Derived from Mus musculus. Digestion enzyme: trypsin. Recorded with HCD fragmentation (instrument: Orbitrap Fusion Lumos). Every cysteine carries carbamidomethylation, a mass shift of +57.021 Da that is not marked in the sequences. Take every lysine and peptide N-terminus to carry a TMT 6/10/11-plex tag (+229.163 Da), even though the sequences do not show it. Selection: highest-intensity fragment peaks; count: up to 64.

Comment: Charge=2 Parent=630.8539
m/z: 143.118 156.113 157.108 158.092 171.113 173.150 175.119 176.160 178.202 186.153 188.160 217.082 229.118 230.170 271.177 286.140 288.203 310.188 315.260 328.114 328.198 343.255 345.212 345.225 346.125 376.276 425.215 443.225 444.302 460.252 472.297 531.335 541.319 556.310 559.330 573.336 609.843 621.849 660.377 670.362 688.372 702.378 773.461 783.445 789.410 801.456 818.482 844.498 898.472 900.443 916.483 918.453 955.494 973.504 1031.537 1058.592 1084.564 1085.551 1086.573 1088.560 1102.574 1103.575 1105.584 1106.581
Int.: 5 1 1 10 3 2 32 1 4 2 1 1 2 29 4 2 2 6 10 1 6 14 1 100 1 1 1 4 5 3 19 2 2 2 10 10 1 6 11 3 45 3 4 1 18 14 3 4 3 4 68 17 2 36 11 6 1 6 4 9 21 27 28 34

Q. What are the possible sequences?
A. LESELDGLR (prob. 0.99)

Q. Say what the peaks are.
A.
  143.118 internal GL-CO
  157.108 y1-H2O
  158.092 y1-NH3
  171.113 internal GL
  175.119 y1
  217.082 internal ES
  229.118 internal LD
  230.170 tag ion
  271.177 y2-NH3
  286.140 internal LDG
  288.203 y2
  315.260 a1
  328.114 internal ESE-H2O
  328.198 y3-NH3
  343.255 b1
  345.225 y3
  346.125 internal ESE
  443.225 y4-NH3
  444.302 a2
  460.252 y4
  472.297 b2
  531.335 a3
  541.319 b3-H2O
  556.310 y5-NH3
  559.330 b3
  573.336 y5
  621.849 precursor-H2O^2+
  660.377 a4
  670.362 b4-H2O
  688.372 b4
  702.378 y6
  773.461 a5
  783.445 b5-H2O
  789.410 y7
  801.456 b5
  898.472 b6-H2O
  900.443 y8-H2O
  916.483 b6
  918.453 y8
  955.494 b7-H2O
  973.504 b7

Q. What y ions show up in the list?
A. y1, y2, y3, y4, y5, y6, y7 and y8.

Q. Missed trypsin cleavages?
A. Missed sites: 0.

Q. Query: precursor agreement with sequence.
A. The deviation from the calculated m/z of 630.8535 is +0.7 ppm.

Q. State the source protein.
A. 3-hydroxyanthranilate 3,4-dioxygenase (Haao, Q78JT3), residues 109 to 117.